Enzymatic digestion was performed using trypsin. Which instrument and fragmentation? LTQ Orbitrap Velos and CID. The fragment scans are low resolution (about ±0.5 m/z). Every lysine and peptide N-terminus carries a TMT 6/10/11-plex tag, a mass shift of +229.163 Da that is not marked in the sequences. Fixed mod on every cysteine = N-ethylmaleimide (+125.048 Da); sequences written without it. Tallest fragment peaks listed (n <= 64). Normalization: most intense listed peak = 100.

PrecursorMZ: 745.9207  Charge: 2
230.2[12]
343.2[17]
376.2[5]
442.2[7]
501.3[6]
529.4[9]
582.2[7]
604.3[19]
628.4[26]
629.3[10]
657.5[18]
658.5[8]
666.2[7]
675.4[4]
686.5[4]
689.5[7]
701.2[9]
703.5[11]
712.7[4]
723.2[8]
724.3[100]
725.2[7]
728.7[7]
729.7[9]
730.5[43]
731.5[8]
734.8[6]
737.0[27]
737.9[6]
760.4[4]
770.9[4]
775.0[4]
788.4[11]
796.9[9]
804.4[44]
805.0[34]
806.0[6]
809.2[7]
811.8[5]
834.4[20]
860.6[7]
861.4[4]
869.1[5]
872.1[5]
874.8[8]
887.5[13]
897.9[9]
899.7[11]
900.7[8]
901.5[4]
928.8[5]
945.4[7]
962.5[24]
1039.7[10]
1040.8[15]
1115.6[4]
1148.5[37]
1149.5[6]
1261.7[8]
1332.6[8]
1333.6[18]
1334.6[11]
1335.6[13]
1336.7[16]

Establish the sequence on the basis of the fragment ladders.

Precursor m/z = 745.9207, charge = 2+, neutral mass = 1489.827 Da.

y ladder (C-terminus first), start = water + proton (19.018):
y1 376.2: +357.2 = K(+229.16)
y2 604.3: +228.1 = C(+125.05)
y3 703.5: +99.2 = V
y4 834.4: +130.9 = M
y5 962.5: +128.1 = Q
y6 1148.5: +186.0 = W
Final y -> MH+: 342.3 = L/I with the terminal +229.16

b fragments, read from the N-terminus, starting with one proton (1.007):
b1 343.2: +342.2 = L/I with the terminal +229.16
b2 529.4: +186.2 = W
b3 657.5: +128.1 = Q
b4 788.4: +130.9 = M
b5 887.5: +99.1 = V
b6 1115.6: +228.1 = C(+125.05)
Last b ion to whole peptide (MH+, less water): 357.2 = K(+229.16)

The spectrum matches LWQMVCK, whose calculated mass is 1489.819 Da. Telling L from I takes more than these masses.

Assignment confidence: confident
Ions assigned: y6 (1148.5) | precursor-18^2 (737.0) | y5 (962.5) | y4 (834.4) | y2 (604.3) | b3 (657.5) | b1 (343.2) | b5 (887.5) | b4 (788.4) | y3 (703.5) | b2 (529.4) | b3+i (658.5) | y5-17 (945.4) | a2 (501.3) | y6+i (1149.5) | y1 (376.2) | a4 (760.4) | b6 (1115.6)